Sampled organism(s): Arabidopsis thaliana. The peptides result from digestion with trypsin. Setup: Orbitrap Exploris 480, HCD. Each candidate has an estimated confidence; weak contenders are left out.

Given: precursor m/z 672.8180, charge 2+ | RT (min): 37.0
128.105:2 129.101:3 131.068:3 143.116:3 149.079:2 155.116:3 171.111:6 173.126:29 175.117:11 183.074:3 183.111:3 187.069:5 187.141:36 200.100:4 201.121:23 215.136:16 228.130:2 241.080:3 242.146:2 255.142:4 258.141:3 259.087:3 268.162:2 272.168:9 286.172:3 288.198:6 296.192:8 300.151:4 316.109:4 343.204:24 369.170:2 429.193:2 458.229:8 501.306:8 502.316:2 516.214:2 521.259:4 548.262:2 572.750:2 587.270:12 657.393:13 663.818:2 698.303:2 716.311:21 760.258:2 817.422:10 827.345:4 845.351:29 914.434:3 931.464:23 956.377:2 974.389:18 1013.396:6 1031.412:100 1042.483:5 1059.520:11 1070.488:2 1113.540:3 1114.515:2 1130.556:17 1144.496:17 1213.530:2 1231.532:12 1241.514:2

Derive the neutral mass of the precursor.
Applying (m/z − 1.00728) × 2 yields 1343.621 Da.

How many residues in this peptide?
12 residues in total.

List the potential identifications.
LSIGEEEEDAPR, 99%

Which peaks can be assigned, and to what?
143.12 (IG-28 internal), 171.11 (IG internal), 173.13 (a2), 175.12 (y1), 183.11 (b2-18), 187.07 (GE internal), 201.12 (b2), 241.08 (EE-18 internal), 255.14 (y2-17), 258.14 (SIG internal), 259.09 (EE internal), 272.17 (y2), 296.19 (b3-18), 300.15 (IGE internal), 316.11 (GEE internal), 343.20 (y3), 429.19 (IGEE internal), 458.23 (y4), 516.21 (y9^2), 572.75 (y10^2), 587.27 (y5), 698.30 (y6-18), 716.31 (y6), 827.35 (y7-18), 845.35 (y7), 956.38 (y8-18), 974.39 (y8), 1013.40 (y9-18), 1031.41 (y9), 1144.50 (y10), 1231.53 (y11)
Probably co-isolated: TLAQNC(cam)GVNVIR/2 at m/z 672.86, with 215.14 (b2), 286.17 (b3), 288.20 (y2), 501.31 (y4), 657.39 (y6), 817.42 (y7), 931.46 (y8), 1059.52 (y9), 1130.56 (y10)